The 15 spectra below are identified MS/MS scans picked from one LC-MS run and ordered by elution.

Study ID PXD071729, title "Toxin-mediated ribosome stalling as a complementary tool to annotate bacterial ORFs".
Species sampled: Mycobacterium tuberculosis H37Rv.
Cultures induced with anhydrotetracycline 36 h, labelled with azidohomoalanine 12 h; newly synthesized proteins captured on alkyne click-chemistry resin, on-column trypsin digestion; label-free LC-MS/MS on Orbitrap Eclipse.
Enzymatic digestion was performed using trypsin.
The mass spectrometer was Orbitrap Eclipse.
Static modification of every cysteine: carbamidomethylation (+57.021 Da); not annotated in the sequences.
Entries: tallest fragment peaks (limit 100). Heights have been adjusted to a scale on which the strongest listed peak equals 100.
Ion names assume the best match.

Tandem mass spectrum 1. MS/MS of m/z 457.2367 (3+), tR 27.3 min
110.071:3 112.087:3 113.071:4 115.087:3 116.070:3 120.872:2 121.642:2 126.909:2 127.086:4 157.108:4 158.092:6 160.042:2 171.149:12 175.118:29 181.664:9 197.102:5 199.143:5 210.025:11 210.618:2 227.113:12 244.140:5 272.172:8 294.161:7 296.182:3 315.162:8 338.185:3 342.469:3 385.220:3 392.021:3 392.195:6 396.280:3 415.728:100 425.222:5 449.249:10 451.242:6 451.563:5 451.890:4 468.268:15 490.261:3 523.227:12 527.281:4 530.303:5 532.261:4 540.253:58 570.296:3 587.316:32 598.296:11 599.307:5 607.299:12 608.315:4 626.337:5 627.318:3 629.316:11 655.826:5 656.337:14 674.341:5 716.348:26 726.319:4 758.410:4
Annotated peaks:
immonium R-NH3 112.087
y1-H2O 157.108
y1-NH3 158.092
y1 175.118
b2-NH3 197.102
SR internal 244.140
y5++ 294.161
y3-H2O 385.220
b8++ 392.195
y7++ 415.728
b5 425.222
parent-NH3+++ 451.563
y4 490.261
b6-NH3 523.227
b11-NH3++ 532.261
b6 540.253
y5-NH3 570.296
y5 587.316
b12++ 598.296
y12++ 607.299
Possible identities:
* RGPGGDSRPSLDR - 99%
Molecular formula: C54H92N22O20
Bonds covered: 6 of 12
From protein: Carotenoid cleavage oxygenase (Rv0654, P9WPR5)
Position in protein: 345-357
Order taken from the database: G2-G5, S7-R8, S10-D12

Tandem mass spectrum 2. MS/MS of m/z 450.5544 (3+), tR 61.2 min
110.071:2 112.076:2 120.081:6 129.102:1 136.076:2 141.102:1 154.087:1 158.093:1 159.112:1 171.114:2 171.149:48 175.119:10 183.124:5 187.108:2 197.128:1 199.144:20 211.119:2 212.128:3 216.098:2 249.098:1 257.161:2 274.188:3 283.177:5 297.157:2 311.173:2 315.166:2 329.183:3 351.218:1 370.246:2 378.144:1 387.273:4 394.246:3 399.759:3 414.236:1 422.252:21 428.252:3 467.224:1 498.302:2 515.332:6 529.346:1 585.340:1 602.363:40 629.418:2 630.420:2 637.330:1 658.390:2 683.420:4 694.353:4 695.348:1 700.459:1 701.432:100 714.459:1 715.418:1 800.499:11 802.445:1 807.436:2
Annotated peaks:
immonium H 110.071
immonium F 120.081
immonium Y 136.076
y1-NH3 158.093
y1 175.119
y3 467.224
y5 637.330
y6 694.353
y7 807.436
Possible identities:
* FEEHLGGIYER - 90%
Molecular formula: C61H88N16O19
Bonds covered: 5 of 10
From protein: Probable transcriptional regulator (Rv1534, O08377)
Position in protein: 133-143
Order taken from the database: F1-H4, G7-I8, Y9-E10
Probable co-eluting peptide: VVVSQLVR, charge 2, m/z 450.29; its peaks: b2 199.144, y2 274.188, y3 387.273, y4 515.332, y5 602.363, y6 701.432, y7 800.499

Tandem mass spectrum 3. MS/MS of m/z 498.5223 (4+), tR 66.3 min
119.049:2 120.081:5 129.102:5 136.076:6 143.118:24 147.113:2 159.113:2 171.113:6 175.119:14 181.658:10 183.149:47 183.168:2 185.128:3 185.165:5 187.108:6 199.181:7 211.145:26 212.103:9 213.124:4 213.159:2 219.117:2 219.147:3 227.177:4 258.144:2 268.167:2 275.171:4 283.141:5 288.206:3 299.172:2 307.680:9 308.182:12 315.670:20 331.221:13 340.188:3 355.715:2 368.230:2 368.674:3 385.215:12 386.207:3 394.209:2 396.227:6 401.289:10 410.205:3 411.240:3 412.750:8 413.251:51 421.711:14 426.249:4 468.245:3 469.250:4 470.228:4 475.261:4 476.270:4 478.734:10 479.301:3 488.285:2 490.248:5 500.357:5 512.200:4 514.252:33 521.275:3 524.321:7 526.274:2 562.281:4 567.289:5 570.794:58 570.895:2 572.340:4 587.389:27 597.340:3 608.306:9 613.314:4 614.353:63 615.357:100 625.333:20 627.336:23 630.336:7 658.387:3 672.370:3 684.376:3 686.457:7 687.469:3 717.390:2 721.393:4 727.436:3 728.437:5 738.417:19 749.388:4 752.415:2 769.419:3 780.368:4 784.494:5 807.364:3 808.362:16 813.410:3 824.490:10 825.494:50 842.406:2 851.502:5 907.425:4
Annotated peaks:
y1 175.119
a2 187.108
PAN internal 283.141
ANI internal 299.172
y5++ 315.670
y2 331.221
PANI internal 396.227
KPAN internal 411.240
y7++ 421.711
y8++ 478.734
PDSPD internal 512.200
y9++ 514.252
y4-NH3 526.274
y10-NH3++ 562.281
y10++ 570.794
a6 597.340
b6-NH3 608.306
b12-NH3++ 615.357
b6 625.333
y11++ 627.336
y5 630.336
b13-H2O++ 672.370
b7-NH3 721.393
b7 738.417
b8 851.502
Possible identities:
* DVKPANILIANPDSPDRR - 99%
Molecular formula: C85H143N27O28
Bonds covered: 9 of 17
From protein: Serine/threonine-protein kinase PknF (pknF, P9WI75)
Position in protein: 137-154
Order taken from the database: D1-N6, P12-D13, S14-D16
Probable co-eluting peptide: AVPLPLEQK, charge 2, m/z 497.80; its peaks: y1 147.113, b2 171.113, b3 268.167, y2 275.171, y5 614.353, y6 727.436, y7 824.490

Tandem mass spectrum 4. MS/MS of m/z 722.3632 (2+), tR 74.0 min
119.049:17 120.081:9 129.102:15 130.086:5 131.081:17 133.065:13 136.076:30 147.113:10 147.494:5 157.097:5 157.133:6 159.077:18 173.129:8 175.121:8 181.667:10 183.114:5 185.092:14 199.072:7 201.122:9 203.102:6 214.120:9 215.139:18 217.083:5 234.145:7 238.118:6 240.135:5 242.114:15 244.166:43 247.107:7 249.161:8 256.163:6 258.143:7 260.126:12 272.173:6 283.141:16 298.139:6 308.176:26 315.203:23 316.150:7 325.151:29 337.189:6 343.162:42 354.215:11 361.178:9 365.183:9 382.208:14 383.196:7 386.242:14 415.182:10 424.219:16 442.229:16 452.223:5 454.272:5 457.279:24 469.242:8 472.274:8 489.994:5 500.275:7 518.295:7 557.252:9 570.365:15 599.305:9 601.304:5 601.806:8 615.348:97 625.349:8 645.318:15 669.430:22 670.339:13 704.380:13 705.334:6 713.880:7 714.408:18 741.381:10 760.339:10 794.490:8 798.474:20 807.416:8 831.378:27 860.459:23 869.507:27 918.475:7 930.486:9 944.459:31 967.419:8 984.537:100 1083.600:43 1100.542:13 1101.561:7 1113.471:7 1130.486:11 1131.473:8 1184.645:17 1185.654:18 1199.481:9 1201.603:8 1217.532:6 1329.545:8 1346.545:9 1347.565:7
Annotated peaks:
immonium F 120.081
y1 175.121
a2 215.139
y3 361.178
b4-H2O 383.196
b5 500.275
y11++ 601.304
y11++ iso1 601.806
y5 645.318
y6 760.339
y7 831.378
y8 944.459
y10 1100.542
y11 1201.603
Possible identities:
* ELTGVIADFHGER - 90%
Molecular formula: C63H98N18O21
Bonds covered: 8 of 12
From protein: Uncharacterized HTH-type transcriptional regulator Rv1830 (Rv1830, P9WME5)
Position in protein: 187-199
Order taken from the database: E1-L2, G4-V5, F9-H10, G11-E12

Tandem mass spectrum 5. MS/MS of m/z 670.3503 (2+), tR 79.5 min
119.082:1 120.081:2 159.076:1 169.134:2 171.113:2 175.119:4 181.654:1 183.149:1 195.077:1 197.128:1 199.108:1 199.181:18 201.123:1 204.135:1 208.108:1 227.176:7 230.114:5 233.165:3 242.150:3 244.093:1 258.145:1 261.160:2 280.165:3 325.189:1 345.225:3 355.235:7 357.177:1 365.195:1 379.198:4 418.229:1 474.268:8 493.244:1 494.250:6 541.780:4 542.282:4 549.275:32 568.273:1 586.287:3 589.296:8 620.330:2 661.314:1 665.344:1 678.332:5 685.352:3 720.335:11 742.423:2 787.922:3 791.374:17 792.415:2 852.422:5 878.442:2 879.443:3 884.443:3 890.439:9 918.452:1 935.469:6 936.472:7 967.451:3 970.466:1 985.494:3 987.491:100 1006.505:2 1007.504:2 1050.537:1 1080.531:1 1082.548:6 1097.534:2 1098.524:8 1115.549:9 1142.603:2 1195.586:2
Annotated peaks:
immonium F 120.081
b2 159.076
y2 204.135
b3 258.145
y4 418.229
y9++ 493.244
y10++ 541.780
y10++ iso1 542.282
y8 884.443
y9 985.494
y10 1082.548
Possible identities:
* TGVPTGYFVVDGK - 90%
Molecular formula: C62H94N14O19
Bonds covered: 6 of 12
From protein: Probable CoA-transferase Rv1866 (Rv1866, P95149)
Position in protein: 340-352
Order taken from the database: T1-G2, G6-V9, V10-D11, G12-K13

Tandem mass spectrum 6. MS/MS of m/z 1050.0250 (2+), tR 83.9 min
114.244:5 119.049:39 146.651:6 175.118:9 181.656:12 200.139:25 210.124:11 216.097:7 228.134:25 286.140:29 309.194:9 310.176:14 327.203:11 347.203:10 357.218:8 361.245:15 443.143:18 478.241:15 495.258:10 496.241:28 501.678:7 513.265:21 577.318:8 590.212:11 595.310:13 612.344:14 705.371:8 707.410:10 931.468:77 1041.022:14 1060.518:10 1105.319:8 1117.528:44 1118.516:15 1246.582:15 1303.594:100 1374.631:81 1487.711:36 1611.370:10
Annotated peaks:
y1 175.118
a2 200.139
b2-H2O 210.124
b2 228.134
VEG internal 286.140
b3-H2O 309.194
b3-NH3 310.176
b3 327.203
y3 347.203
y4 478.241
b5-H2O 495.258
b5-NH3 496.241
b5 513.265
y5 577.318
b6-NH3 595.310
b6 612.344
y6 705.371
b7-H2O 707.410
y8 931.468
parent-H2O++ 1041.022
y9 1060.518
y10 1117.528
y11 1246.582
y12 1303.594
y13 1374.631
y14 1487.711
Possible identities:
* QVVEGVLAGEGEPEQVMTAR - 99%
Molecular formula: C88H147N25O32S
Bonds covered: 15 of 19
From protein: Aspartyl/glutamyl-tRNA(Asn/Gln) amidotransferase subunit B (gatB, P9WN61)
Position in protein: 422-441
Order taken from the database: Q1-V2, E4-G5, P13-E14, T18-A19

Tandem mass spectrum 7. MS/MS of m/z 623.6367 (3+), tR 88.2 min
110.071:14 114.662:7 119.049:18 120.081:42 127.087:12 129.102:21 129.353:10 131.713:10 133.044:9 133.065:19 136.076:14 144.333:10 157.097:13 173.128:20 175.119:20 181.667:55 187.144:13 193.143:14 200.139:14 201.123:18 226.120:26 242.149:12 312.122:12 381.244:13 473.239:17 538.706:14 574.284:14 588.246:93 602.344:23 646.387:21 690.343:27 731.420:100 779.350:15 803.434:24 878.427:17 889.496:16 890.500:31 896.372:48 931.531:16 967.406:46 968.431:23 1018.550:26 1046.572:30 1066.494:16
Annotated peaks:
immonium H 110.071
immonium F 120.081
immonium C(cam) 133.044
b3-H2O 226.120
y6 588.246
b7 690.343
b8 803.434
y10 896.372
y11 967.406
Possible identities:
* ATAVEAFIVAGGGHPPASCG - 90%
Molecular formula: C81H125N23O26S
Bonds covered: 5 of 19
From protein: Uncharacterized protein (Rv1778c, O33181)
Position in protein: 130-149
Order taken from the database: A1-F7, G11-H14, P15-G20

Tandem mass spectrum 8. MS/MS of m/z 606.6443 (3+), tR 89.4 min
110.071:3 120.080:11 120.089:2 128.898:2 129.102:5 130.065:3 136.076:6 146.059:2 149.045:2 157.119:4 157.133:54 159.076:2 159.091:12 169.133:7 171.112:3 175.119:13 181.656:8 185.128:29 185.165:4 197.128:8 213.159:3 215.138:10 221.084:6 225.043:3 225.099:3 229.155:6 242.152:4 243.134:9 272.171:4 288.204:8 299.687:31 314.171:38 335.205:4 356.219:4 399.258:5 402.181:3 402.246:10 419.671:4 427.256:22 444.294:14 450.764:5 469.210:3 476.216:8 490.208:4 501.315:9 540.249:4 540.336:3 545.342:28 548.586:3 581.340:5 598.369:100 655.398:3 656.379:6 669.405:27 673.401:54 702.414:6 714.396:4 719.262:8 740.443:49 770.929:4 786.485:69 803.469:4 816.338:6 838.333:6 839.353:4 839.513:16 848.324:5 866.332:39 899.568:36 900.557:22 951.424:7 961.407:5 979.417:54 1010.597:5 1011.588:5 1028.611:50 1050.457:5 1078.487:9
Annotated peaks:
immonium H 110.071
immonium F 120.080
immonium Y 136.076
y1 175.119
VAA internal 242.152
y5++ 299.687
y6++ 335.205
b3 402.181
y3 402.246
b8++ 490.208
y4 501.315
y5-NH3 581.340
y5 598.369
y6 669.405
b6 719.262
y7 740.443
a7 838.333
y8 839.513
b7-H2O 848.324
b7 866.332
a8 951.424
b8-H2O 961.407
b8 979.417
b9 1078.487
Possible identities:
* YTHSDDFLVAAPVLNR - 98%
Molecular formula: C82H124N22O25
Bonds covered: 10 of 15
From protein: Peptide synthetase MbtE (Peptide synthase) (mbtE, I6Y0L1)
Position in protein: 244-259
Order taken from the database: Y1-H3, S4-D6, L14-N15
Probable co-eluting peptide: AIEILQTGVIR, charge 2, m/z 606.87; its peaks: b2 185.128, y2 288.204, b3 314.171, b4 427.256, y4 444.294, b5 540.336, y5 545.342, y6 673.401, y7 786.485, y8 899.568, y9 1028.611

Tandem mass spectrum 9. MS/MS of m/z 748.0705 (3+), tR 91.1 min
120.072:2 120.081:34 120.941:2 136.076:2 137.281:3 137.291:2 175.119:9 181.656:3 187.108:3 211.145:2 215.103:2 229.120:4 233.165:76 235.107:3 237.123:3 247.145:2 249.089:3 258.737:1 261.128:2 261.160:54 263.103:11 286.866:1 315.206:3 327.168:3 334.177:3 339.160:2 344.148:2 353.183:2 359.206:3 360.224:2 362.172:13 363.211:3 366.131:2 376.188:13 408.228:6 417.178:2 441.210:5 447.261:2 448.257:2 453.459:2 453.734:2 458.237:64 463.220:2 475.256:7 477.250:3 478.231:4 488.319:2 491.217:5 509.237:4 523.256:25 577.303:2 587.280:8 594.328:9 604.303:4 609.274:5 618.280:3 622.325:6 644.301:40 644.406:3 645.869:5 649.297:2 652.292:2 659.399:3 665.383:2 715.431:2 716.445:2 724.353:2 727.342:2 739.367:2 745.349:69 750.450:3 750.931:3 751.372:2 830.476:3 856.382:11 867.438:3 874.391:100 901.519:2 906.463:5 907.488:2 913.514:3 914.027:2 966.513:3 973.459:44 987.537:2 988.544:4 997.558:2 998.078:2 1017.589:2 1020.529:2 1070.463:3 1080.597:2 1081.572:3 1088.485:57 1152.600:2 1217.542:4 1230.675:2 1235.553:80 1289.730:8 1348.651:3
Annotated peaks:
y1 175.119
b2 249.089
b4-CH4SO 353.183
b4 417.178
y9 867.438
y18++ 913.514
y10 966.513
y20-H2O++ 988.544
y20++ 997.558
y13 1289.730
Possible identities:
* M[+15.9949]TPAPTQPIPILVGGHADAALR - 90%
Molecular formula: C99H164N28O29S
Bonds covered: 6 of 21
From protein: Uncharacterized protein Rv0940c (Rv0940c, P9WKP1)
Position in protein: 168-189
Order taken from the database: M1-T2, P3-A4, P5-I9, P10-L12, G14-L21
Probable co-eluting peptide: FLFDVETGEPGER, charge 2, m/z 748.36; its peaks: b2 261.160, b3 408.228, y4 458.237, b4 523.256, y5 587.280, b5 622.325, y6 644.301, y7 745.349, y8 874.391, y9 973.459, y10 1088.485, y11 1235.553

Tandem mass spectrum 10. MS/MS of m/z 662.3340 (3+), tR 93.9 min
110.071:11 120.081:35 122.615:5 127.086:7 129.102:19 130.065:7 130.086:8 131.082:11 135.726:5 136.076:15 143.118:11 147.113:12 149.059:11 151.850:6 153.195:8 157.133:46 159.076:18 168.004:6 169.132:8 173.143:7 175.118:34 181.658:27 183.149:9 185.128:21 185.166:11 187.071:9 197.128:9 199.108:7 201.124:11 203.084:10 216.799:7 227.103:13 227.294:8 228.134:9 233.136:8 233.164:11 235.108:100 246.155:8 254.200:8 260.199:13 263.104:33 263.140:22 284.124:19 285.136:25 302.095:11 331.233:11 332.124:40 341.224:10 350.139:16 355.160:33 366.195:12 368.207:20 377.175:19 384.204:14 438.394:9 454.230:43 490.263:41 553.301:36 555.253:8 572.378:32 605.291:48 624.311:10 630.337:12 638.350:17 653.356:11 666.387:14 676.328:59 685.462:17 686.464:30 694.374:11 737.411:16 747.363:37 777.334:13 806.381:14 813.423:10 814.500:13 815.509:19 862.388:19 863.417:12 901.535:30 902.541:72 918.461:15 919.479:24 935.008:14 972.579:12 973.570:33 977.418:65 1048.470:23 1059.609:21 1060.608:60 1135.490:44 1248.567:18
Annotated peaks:
a2 157.133
y1 175.118
b2 185.128
PAD internal 284.124
PADA internal 355.160
y3 377.175
PADAV internal 454.230
y4 490.263
PADAVV internal 553.301
y5 605.291
b7 638.350
y6 676.328
b8 737.411
y7 747.363
y8 862.388
y9 977.418
y11 1135.490
y12 1248.567
Possible identities:
* ALPADAVVLSADDAADLSDR - 99%
Molecular formula: C83H137N23O33
Bonds covered: 12 of 19
From protein: Uncharacterized protein (Rv2049c, O53491)
Position in protein: 9-28
Order taken from the database: A1-L2, P3-V7, S10-A11, S18-D19
Probable co-eluting peptide: DFSASELGAIAIK, charge 2, m/z 661.35; its peaks: y1 147.113, y2 260.199, b2 263.104, y3 331.233, y6 572.378, y7 685.462, y8 814.500, y9 901.535, y11 1059.609

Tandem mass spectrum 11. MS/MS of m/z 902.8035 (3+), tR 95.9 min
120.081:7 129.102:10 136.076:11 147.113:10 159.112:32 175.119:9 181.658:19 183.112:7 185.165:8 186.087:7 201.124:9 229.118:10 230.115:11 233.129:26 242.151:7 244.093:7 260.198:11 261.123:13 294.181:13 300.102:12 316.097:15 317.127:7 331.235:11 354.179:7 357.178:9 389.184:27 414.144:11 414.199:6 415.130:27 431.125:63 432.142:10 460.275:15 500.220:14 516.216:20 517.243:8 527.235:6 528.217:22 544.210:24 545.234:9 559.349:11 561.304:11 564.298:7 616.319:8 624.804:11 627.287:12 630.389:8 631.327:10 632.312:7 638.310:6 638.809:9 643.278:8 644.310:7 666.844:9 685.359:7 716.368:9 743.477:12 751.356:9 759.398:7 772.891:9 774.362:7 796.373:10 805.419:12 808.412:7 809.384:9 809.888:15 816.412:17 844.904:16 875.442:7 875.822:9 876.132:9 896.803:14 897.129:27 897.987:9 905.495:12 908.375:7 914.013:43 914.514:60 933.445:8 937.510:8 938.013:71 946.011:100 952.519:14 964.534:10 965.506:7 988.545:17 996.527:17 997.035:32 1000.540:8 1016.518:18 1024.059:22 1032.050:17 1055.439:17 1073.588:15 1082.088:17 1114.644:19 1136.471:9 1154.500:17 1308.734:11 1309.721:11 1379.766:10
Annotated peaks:
y1-H2O 129.102
y1 147.113
b2 186.087
y2 260.198
PPV internal 294.181
b3-NH3 300.102
b3 317.127
y3 331.235
VAM[+15.9949]A internal 389.184
b4-H2O 414.144
b4-NH3 415.130
y4 460.275
a5 517.243
b5-H2O 527.235
b5-NH3 528.217
b5 545.234
y5 559.349
b6-NH3 627.287
y6 630.389
b6 644.310
y7 743.477
parent-H2O+++ 896.803
parent-NH3+++ 897.129
y19-CH4SO++ 914.013
y19-CH4SO++ iso1 914.514
y19-NH3++ 937.510
y19++ 946.011
y20-CH4SO++ 964.534
y20++ 996.527
y20++ iso1 997.035
y21++ 1032.050
y11 1114.644
y13 1308.734
y14 1379.766
Possible identities:
* QGMDLVATPPVAM[+15.9949]AGHSQGVLAVEALK - 99%
Molecular formula: C117H196N32O37S2
Bonds covered: 16 of 26
From protein: Probable fatty acid synthase Fas (Fatty acid synthetase) (fas, P95029)
Position in protein: 133-159
Order taken from the database: Q1-G2, D4-L5, P9-M13, G15-H16, S17-V20

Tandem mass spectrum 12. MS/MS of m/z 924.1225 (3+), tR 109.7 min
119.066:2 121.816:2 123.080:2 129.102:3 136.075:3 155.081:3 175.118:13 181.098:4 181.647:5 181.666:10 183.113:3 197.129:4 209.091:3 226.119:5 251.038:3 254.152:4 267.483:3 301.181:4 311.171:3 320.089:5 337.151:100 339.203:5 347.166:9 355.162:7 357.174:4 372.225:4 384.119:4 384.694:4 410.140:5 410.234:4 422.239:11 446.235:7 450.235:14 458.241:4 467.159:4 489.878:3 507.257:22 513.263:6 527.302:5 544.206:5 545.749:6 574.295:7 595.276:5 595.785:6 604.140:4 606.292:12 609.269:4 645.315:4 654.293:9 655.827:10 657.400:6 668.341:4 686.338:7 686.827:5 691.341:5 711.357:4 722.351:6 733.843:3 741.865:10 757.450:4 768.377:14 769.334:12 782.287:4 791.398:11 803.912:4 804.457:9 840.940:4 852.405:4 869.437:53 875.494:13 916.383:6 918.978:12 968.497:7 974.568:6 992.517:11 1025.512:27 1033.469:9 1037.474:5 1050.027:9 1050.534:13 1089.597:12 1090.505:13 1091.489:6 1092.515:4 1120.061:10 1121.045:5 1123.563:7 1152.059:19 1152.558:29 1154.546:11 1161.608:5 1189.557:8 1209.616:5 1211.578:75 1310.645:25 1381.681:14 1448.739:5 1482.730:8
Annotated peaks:
y1 175.118
b2-H2O 209.091
PQ internal 226.119
GM[+15.9949]D internal 320.089
b3-H2O 337.151
PQL internal 339.203
y3 347.166
b3 355.162
y7++ 384.694
M[+15.9949]DF internal 410.140
y4 446.235
b4-H2O 450.235
GM[+15.9949]DF internal 467.159
b5-H2O 507.257
y10++ 513.263
y5 574.295
y12++ 606.292
b6-H2O 654.293
y13++ 655.827
y14++ 691.341
y6 711.357
y15++ 741.865
y7 768.377
y16++ 791.398
y17++ 840.940
y8-NH3 852.405
y8 869.437
b8-H2O 916.383
y19++ 918.978
y9 968.497
y20++ 992.517
y10 1025.512
b9 1033.469
y21++ 1050.027
y21++ iso1 1050.534
b10 1090.505
y23-CH4SO++ 1120.061
y22++ 1123.563
y23++ 1152.059
y23++ iso1 1152.558
y11 1154.546
b11 1189.557
y12 1211.578
y13 1310.645
y14 1381.681
y15 1482.730
Possible identities:
* EPQLGM[+15.9949]DFVGVVTAVGEGVTGHQVGDR - 99%
Molecular formula: C118H188N34O41S
Bonds covered: 23 of 26
From protein: Probable multifunctional mycocerosic acid synthase membrane-associated Mas (mas, I6Y231)
Position in protein: 1477-1503
Order taken from the database: E1-Q3, G25-D26

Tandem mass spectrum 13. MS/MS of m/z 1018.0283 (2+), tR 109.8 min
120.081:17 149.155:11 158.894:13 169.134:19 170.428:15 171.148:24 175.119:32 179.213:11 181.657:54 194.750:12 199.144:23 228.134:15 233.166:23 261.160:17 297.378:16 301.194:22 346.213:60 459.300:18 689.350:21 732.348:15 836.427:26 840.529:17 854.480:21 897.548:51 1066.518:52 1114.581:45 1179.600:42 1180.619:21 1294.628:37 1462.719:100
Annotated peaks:
immonium F 120.081
a2 171.148
y1 175.119
b2 199.144
IN internal 228.134
FI-CO internal 233.166
FI internal 261.160
b3 346.213
b4 459.300
y8 836.427
y10 1066.518
y11 1179.600
y12 1294.628
y14 1462.719
Possible identities:
* VVFINPADIETFGLTAGDR - 99%
Molecular formula: C92H143N23O29
Bonds covered: 9 of 18
From protein: Uncharacterized oxidoreductase Rv2900c (Rv2900c, P9WJP9)
Position in protein: 691-709
Order taken from the database: P6-A7, E10-T11, F12-D18

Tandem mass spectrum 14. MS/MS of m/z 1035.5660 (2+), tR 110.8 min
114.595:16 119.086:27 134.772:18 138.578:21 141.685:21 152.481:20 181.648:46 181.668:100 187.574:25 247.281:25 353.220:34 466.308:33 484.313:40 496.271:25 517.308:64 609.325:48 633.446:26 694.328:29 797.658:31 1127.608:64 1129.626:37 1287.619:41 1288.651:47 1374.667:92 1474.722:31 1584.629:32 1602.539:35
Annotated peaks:
b5 484.313
y5 517.308
y11 1127.608
y13 1374.667
Possible identities:
* LTLGVLVSCPLDVADGTALR - 90%
Molecular formula: C90H156N24O29S
Bonds covered: 4 of 19
From protein: Phosphoserine phosphatase SerB2 (serB2, O53289)
Position in protein: 46-65
Order taken from the database: L1-V5, L6-V7, S8-C9, P10-D15, G16-R20

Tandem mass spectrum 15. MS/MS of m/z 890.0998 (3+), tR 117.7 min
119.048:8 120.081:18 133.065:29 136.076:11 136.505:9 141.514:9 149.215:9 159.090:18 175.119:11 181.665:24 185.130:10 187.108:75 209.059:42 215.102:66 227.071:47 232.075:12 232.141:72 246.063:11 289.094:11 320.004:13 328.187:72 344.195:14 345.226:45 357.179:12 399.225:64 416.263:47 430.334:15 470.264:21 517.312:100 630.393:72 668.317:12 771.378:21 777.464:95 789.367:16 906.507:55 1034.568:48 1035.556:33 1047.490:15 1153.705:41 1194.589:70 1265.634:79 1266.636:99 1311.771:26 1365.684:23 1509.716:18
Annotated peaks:
immonium F 120.081
immonium W 159.090
y1 175.119
LA internal 185.130
a2 187.108
b2 215.102
AC internal 232.075
y2 232.141
b3 328.187
y3 345.226
b4 399.225
y4 416.263
b5 470.264
y5 517.312
y6 630.393
b8-H2O 771.378
y7 777.464
y8 906.507
y9 1034.568
y10 1194.589
y11 1265.634
y11 iso1 1266.636
Possible identities:
* DVLAAGDFWGGAGSVACQEFITALGR - 99%
Molecular formula: C118H178N32O37S
Bonds covered: 15 of 25
From protein: ESAT-6-like protein (A4S10_04114, A0A0E8NK05)
Position in protein: 34-59
Order taken from the database: D1-V2, G6-V15